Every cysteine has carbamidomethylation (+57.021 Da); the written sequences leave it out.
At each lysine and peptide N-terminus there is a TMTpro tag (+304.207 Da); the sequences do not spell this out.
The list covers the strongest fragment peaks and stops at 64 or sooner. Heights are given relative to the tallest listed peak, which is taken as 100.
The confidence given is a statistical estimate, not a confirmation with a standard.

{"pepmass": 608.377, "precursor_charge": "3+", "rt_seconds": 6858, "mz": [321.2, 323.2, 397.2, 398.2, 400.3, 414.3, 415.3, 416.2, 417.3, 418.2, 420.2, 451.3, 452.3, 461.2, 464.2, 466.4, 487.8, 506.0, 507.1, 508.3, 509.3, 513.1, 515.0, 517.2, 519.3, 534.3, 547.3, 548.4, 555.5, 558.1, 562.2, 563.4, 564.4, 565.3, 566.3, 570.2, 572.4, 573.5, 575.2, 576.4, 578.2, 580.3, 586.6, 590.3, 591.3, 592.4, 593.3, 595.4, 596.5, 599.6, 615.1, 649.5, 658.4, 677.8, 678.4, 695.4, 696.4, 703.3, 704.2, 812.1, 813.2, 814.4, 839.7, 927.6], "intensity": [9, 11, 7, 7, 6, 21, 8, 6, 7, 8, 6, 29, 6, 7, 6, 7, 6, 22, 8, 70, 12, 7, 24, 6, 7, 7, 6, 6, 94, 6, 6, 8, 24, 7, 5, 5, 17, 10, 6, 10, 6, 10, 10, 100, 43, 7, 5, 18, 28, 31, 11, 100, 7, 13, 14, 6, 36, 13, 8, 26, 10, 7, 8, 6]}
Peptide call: IDPALLTVTSGK
Chance of being right: 0.99
Chemical formula: C70[13C]14H145N15[15N]4O24 | Calculated monoisotopic mass: 1822.1061 Da | Bonds covered: 7 of 11 | Protein match: Natural cytotoxicity triggering receptor 3 ligand 1 (NCR3LG1, Q68D85) | Position in protein: 385-396
Annotation: y1+ at 451.3 | y2+ at 508.3 | y3+ at 595.4 | y4+ at 696.4 | y11++ at 703.3 | b1+ at 418.2 | b6+ at 927.6 | b7++ at 515.0 | b8++ at 564.4 | b9++ at 615.1 | b10++ at 658.4 | b8-H2O++ at 555.5 | b10-H2O++ at 649.5 | y1+ isotope at 452.3 | y2+ isotope at 509.3

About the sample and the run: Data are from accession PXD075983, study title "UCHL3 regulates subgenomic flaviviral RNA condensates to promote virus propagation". The sample material stems from Homo sapiens. Recorded for this sample: strain: HEK293; material: streptavidin pulldown of cell lysate; extract: biotinylated proteins (BASU proximity labelling, streptavidin enrichment); mixed conditions: ZIKV sfRNA-BoxB or control RNA motif, Zika virus or mock infection. Cleavage enzyme: trypsin. Which instrument and fragmentation? Q Exactive HF and CID. Fragment tolerance: 0.5 m/z.